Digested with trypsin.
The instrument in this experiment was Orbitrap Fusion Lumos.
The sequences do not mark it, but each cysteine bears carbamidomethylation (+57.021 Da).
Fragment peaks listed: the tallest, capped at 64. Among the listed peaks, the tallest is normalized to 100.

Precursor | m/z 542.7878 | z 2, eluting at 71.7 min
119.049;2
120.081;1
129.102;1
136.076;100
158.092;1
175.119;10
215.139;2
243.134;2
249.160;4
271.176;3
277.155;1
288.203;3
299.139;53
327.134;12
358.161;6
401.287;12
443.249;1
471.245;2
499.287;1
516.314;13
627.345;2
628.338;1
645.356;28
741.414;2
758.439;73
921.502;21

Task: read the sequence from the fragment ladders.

For precursor m/z 542.7878 and charge 2+: neutral mass 1083.561 Da.

y series | from C-terminus | start H2O + H+ (19.018):
y1 175.119: +156.101 = R
y2 288.203: +113.084 = L/I
y3 401.287: +113.084 = L/I
y4 516.314: +115.027 = D
y5 645.356: +129.042 = E
y6 758.439: +113.083 = L/I
y7 921.502: +163.063 = Y
Gap from the last y ion to MH+: 163.07 = Y

Spectrum assigned to YYLEDILR (calc. 1083.560 Da). Caveat: nothing in these steps tells L from I.

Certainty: confident, 99%
Assigned peaks: y1 = 175.119; y2 = 288.203; y3 = 401.287; y4 = 516.314; y5 = 645.356; y6 = 758.439; y7 = 921.502; b2 = 327.134; y1-NH3 = 158.092; y2-NH3 = 271.176; y4-NH3 = 499.287; y5-H2O = 627.345; y6-NH3 = 741.414; a2 = 299.139; int(LE-CO) = 215.139; int(LE) = 243.134; int(YL-CO) = 249.160; int(YL) = 277.155; int(LED) = 358.161; int(LEDI) = 471.245; imm Y = 136.076